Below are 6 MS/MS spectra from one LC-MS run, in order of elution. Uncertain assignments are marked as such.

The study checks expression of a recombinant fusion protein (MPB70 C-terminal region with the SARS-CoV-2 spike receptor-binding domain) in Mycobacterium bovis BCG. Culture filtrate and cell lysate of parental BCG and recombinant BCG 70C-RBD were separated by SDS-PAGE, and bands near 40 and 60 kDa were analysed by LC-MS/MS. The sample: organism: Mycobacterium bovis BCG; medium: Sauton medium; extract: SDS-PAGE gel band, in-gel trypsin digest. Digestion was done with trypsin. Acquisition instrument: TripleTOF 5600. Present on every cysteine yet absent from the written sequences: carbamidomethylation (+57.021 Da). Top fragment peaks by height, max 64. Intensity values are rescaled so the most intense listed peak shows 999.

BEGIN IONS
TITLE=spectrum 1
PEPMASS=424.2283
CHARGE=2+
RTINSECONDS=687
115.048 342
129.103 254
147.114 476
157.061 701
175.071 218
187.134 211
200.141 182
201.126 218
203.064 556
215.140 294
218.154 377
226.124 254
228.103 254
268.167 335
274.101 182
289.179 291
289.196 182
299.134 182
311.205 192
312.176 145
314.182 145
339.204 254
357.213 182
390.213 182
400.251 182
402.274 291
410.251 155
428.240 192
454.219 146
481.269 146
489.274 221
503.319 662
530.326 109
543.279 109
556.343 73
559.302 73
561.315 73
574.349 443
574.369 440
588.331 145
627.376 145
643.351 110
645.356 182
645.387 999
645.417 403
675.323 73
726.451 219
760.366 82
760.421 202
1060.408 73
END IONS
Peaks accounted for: 147.114 -> y(1); 218.154 -> y(2); 289.179 -> y(3); 402.274 -> y(4); 503.319 -> y(5); 574.349 -> y(6); 645.387 -> y(7); 760.421 -> y(8); 203.064 -> b(2); 274.101 -> b(3); 129.103 -> y(1)-H2O; 200.141 -> y(2)-H2O; 201.126 -> y(2)-NH3; 556.343 -> y(6)-H2O; 627.376 -> y(7)-H2O; 175.071 -> a(2); 215.140 -> internal TL; 357.213 -> internal AATL
Candidate: SDAATLAAK [0.99]
Modified residues: none | Error: -3.1 ppm | Explained intensity: 48%

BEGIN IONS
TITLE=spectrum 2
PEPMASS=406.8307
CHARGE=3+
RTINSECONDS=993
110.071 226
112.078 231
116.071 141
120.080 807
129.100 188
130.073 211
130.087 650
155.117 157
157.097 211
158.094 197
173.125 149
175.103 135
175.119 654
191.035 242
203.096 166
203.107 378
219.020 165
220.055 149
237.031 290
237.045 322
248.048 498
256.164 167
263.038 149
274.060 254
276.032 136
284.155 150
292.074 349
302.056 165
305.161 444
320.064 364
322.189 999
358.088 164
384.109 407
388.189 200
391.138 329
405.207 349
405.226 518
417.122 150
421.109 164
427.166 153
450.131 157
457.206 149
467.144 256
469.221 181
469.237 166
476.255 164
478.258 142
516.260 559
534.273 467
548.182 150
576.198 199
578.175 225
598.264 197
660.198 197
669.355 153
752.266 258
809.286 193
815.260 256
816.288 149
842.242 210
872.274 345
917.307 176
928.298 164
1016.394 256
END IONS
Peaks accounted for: no assignments
Candidate: unknown

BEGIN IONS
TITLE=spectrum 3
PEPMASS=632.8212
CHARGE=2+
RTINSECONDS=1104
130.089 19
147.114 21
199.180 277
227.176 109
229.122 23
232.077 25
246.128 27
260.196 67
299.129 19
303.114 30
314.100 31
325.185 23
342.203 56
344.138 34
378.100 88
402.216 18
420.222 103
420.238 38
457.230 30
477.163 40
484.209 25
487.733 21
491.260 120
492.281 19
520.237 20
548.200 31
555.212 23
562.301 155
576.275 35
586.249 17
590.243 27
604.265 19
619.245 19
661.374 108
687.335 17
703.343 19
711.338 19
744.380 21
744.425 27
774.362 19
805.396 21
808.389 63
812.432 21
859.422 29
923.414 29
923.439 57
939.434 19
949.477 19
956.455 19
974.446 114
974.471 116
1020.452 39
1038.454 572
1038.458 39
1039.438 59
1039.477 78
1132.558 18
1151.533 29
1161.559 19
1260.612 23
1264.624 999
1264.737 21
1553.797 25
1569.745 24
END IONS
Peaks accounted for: 147.114 -> y(1); 260.196 -> y(2); 420.222 -> y(3); 491.260 -> y(4); 562.301 -> y(5); 661.374 -> y(6); 808.389 -> y(7); 923.439 -> y(8); 1038.458 -> y(9); 1151.533 -> y(10); 576.275 -> y(10)²⁺; 227.176 -> b(2); 342.203 -> b(3); 457.230 -> b(4); 604.265 -> b(5); 703.343 -> b(6); 774.362 -> b(7); 130.089 -> y(1)-NH3; 402.216 -> y(3)-H2O; 859.422 -> y(8)-CH4SO; 974.471 -> y(9)-CH4SO; 1020.452 -> y(9)-H2O; 586.249 -> b(5)-H2O; 199.180 -> a(2); 1264.624 -> parent; 303.114 -> internal AAC; 378.100 -> internal DDM(ox); 477.163 -> internal DDM(ox)V
Candidate: LIDDM(ox)VAACLK [0.90]
Modified residues: oxidation on M5 | Error: +6.0 ppm | Explained intensity: 63%

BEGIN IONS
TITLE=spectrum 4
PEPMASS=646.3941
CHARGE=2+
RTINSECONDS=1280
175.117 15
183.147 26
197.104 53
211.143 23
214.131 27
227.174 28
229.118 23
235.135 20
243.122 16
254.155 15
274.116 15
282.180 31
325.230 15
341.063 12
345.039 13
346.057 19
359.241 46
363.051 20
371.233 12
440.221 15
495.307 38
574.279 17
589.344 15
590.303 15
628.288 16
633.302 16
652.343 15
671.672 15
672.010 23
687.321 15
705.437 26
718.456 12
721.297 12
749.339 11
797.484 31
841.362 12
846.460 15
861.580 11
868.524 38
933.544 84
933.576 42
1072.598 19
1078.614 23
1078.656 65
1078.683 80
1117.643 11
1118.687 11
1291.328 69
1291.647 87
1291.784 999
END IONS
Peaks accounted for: 175.117 -> y(1); 359.241 -> y(3); 797.484 -> y(7); 868.524 -> y(8); 1078.656 -> y(10); 214.131 -> b(2); 495.307 -> b(5); 705.437 -> b(7); 933.544 -> b(9); 1117.643 -> b(11); 197.104 -> b(2)-NH3; 1291.784 -> parent
Candidate: GRPIAPLLDALR [0.99]
Modified residues: none | Error: -2.8 ppm | Explained intensity: 63%

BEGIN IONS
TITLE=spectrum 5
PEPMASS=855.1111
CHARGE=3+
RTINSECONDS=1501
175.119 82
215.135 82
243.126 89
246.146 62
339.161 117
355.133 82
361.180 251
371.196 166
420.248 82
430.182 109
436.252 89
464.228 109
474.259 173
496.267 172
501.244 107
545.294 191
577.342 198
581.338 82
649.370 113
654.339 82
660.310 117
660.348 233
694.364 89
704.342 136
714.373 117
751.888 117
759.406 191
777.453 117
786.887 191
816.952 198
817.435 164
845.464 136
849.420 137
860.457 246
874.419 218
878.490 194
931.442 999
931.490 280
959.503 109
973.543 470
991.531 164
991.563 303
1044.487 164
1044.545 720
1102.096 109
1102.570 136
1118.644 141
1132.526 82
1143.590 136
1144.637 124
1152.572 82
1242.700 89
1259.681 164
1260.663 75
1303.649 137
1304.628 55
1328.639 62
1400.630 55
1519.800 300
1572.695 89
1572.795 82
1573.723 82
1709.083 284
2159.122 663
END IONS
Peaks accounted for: 175.119 -> y(1); 361.180 -> y(3); 474.259 -> y(4); 545.294 -> y(5); 660.348 -> y(6); 759.406 -> y(7); 874.419 -> y(8); 931.442 -> y(9); 1044.545 -> y(10); 1143.590 -> y(11); 1303.649 -> y(12); 1572.795 -> y(15); 786.887 -> y(15)²⁺; 577.342 -> b(6); 777.453 -> b(8); 878.490 -> b(9); 991.563 -> b(10); 496.267 -> b(10)²⁺; 1260.663 -> b(13); 1519.800 -> b(15); 816.952 -> b(16)²⁺; 845.464 -> b(17)²⁺; 1102.096 -> b(22)²⁺; 371.196 -> y(7)-H2O²⁺; 860.457 -> b(9)-H2O; 973.543 -> b(10)-H2O; 1242.700 -> b(13)-H2O; 849.420 -> parent-NH3³⁺; 430.182 -> internal PTAC
Candidate: AHAIALAETLPTACVLGDVDALADR [0.99]
Modified residues: only the fixed ones | Error: +0.1 ppm | Explained intensity: 59%

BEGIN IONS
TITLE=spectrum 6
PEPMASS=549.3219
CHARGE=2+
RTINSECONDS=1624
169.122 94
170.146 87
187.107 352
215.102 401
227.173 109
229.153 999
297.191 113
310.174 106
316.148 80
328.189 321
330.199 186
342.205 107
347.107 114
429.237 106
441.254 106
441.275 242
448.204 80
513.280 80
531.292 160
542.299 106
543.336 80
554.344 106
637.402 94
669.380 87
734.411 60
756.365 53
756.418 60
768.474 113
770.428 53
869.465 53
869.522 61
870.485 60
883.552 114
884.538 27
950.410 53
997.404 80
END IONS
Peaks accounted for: no assignments
Candidate: unidentified